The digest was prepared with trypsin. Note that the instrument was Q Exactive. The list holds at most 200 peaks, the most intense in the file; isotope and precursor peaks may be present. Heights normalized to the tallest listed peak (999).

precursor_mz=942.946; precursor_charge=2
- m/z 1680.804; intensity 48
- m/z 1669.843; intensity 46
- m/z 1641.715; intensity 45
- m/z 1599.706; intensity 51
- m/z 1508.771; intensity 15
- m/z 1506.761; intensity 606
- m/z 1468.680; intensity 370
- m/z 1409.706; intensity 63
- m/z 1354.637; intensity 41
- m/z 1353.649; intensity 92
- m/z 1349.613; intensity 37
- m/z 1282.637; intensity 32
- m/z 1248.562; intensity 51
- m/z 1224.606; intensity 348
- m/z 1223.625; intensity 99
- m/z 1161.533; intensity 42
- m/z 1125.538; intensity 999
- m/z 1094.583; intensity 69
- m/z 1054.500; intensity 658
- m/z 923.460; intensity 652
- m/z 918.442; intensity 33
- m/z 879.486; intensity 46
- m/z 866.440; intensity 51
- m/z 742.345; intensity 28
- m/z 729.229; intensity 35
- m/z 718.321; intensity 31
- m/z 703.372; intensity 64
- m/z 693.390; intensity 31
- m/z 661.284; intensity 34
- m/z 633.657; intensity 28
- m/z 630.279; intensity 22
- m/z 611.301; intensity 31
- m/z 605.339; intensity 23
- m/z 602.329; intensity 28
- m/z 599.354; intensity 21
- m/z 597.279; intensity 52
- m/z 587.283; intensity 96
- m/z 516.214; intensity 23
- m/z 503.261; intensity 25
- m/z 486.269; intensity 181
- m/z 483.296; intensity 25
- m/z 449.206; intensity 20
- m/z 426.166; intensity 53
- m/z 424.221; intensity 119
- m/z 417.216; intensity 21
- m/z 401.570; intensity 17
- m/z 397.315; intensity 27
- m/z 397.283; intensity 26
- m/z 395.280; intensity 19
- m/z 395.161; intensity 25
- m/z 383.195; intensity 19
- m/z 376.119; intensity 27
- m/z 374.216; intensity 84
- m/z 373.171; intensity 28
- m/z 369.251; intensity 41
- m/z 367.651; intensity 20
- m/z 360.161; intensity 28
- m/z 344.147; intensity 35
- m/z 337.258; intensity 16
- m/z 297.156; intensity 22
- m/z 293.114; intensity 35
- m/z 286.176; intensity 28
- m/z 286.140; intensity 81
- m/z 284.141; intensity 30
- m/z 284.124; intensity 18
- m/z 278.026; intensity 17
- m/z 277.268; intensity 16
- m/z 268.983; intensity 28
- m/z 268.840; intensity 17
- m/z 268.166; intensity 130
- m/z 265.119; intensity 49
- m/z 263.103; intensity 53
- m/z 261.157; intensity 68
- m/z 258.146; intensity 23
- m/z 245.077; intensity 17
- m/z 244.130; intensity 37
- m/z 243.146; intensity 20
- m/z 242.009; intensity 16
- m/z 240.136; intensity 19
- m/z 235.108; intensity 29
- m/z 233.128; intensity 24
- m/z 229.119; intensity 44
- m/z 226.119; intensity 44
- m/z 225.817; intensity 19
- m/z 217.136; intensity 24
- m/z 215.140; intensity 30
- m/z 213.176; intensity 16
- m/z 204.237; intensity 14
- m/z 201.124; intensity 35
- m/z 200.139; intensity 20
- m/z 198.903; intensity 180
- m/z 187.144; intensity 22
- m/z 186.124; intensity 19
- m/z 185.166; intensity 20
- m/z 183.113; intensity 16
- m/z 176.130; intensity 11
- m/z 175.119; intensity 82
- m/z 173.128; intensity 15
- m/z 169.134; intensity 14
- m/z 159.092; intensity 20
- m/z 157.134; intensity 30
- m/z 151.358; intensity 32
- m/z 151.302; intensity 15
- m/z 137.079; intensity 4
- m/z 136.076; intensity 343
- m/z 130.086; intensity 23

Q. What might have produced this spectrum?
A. RLM(ox)DEVATGYTEEQAR
How sure: high

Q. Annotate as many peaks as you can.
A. 136.076 [imm. Y]; 137.079 [imm. Y 13C]; 175.119 [y1]; 374.216 [y3]; 503.261 [y4]; 1054.500 [y9]; 1125.538 [y10]; 1224.606 [y11]; 1353.649 [y12]; 1468.680 [y13]

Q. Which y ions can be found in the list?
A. y1, y3, y4, y9, y10, y11, y12 and y13.

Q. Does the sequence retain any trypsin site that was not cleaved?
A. The count is 1, after R1.